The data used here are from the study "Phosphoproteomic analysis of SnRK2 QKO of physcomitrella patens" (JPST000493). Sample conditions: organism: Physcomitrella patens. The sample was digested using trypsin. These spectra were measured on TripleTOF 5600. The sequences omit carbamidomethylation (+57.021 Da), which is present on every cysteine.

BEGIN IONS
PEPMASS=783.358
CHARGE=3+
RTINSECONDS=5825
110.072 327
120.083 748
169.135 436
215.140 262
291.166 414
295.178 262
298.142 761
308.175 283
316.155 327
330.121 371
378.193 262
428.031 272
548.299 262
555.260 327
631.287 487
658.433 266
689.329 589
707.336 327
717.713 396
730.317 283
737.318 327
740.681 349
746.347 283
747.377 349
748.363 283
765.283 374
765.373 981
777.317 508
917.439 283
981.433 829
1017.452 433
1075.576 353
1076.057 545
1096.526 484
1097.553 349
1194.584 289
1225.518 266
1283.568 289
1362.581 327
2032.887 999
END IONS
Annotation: no ion series assigned
Leading candidate: none found
Precursor neutral mass: 2347.052 Da